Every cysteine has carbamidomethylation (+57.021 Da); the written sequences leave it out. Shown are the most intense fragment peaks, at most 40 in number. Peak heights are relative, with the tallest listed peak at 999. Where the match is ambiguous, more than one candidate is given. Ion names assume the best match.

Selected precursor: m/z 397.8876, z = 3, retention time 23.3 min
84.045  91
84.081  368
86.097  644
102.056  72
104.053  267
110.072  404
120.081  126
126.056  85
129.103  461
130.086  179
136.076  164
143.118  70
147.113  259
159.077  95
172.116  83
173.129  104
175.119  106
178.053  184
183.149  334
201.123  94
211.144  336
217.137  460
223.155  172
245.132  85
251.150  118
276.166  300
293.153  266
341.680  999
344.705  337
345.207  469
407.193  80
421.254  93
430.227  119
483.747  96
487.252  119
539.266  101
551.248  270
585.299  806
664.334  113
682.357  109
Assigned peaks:
* 84.08 = immonium K-17
* 86.10 = immonium L/I
* 110.07 = immonium H
* 129.10 = y1-18
* 130.09 = y1-17
* 147.11 = y1
* 223.16 = a2
* 251.15 = b2
* 293.15 = y5^2
* 421.25 = b4
* 430.23 = b8^2
* 585.30 = y5
Call: HIAVVSHDVSK - high
Calculated mass: 1190.6408 Da
Precursor mass error: +0.2 ppm
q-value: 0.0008
Protein match: Uncharacterized protein (WBGene00117349, A0A2A6BKN3)
Measured neutral mass: 1190.641 Da
Stretches of unproven order: H1-I2, A3-V4, V5-S6, H7-D8, V9-S10

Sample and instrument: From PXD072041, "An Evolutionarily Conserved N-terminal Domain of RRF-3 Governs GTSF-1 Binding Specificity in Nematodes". The study's record names Caenorhabditis briggsae and Pristionchus pacificus. Gravid adult lysate immunoprecipitation; short SDS-PAGE run, in-gel trypsin digestion, StageTip desalting; nano-LC C18 94 min gradient on Q Exactive Plus, top 10 data-dependent acquisition, label-free quantification with MaxQuant. Proteins were cut into peptides with trypsin. Tandem mass spectra were obtained on Q Exactive Plus by means of HCD fragmentation.